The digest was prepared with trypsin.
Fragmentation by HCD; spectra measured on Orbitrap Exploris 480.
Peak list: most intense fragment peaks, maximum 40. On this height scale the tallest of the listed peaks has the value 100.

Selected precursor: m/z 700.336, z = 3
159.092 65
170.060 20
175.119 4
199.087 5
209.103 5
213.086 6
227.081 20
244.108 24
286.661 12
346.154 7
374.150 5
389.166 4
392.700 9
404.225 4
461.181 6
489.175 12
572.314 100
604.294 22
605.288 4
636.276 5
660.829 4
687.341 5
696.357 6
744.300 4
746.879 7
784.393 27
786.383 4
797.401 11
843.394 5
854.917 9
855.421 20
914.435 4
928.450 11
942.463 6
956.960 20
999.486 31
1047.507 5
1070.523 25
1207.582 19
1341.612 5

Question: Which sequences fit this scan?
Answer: WGFDTTAIHAGSAPDPATGAR [99%]

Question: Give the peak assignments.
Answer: 572.314 y(6), 159.092 imm W, 999.486 y(11), 784.393 y(8), 1070.523 y(12), 244.108 b(2), 604.294 y(13)²⁺, 956.960 y(20)²⁺, 1207.582 y(13), 286.661 y(6)²⁺, 928.450 y(19)²⁺, 797.401 y(17)²⁺, 854.917 y(18)²⁺, 392.700 y(8)²⁺, 746.879 y(16)²⁺, 213.086 internal-PD, 696.357 y(15)²⁺, 942.463 y(10), 687.341 y(7), 209.103 internal-HA, 175.119 y(1), 404.225 y(4), 660.829 y(14)²⁺, 389.166 internal-DTTA

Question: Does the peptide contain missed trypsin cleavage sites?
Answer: Count: 0.

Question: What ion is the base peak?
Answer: Peak at m/z 572.314, assigned y(6): the last 6 residues (PATGAR), charge 1+.